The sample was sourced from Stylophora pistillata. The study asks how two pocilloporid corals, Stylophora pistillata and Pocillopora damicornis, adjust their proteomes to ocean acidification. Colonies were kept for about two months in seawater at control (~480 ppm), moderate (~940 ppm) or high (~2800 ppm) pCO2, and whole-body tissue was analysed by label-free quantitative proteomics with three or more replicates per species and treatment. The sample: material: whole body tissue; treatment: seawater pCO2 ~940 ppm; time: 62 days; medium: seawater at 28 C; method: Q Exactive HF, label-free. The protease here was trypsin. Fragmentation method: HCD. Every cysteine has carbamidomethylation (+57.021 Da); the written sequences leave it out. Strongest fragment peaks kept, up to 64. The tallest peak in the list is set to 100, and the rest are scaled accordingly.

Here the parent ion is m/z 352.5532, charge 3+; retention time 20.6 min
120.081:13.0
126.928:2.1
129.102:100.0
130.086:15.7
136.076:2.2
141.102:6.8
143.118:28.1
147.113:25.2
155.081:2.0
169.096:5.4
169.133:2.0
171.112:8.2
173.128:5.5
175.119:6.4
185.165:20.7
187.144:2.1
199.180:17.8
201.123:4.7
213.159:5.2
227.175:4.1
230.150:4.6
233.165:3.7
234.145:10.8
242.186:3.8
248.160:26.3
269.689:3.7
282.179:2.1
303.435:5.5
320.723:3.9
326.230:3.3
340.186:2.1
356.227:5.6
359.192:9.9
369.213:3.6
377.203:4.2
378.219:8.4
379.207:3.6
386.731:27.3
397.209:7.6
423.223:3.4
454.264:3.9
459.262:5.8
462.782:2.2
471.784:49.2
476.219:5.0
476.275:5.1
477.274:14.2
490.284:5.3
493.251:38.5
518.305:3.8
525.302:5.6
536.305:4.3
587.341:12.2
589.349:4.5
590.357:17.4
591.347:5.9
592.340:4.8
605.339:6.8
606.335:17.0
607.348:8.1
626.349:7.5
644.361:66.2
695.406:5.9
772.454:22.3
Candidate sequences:
1. IGLKGPLETK (very high, 99%)
Monoisotopic mass: 1054.6386 Da
Mass error: -0.8 ppm
Matched intensity: 60%
Cleavages seen: 9 of 9
Species: Stylophora pistillata
Order not shown by the fragments: none
Assignments:
y1	147.11
y2	248.16
y3	377.20
y4	490.28
y5	587.34
y6	644.36
y7	772.45
y7++	386.73
y9++	471.78
b2	171.11
y1-H2O	129.10
y1-NH3	130.09
y2-H2O	230.15
y3-H2O	359.19
y6-H2O	626.35
y7-NH3++	378.22
y9-H2O++	462.78
a2	143.12
int(GP)	155.08
int(LK)	242.19
int(PLE)	340.19
int(GLKG)	356.23
int(GPLE)	397.21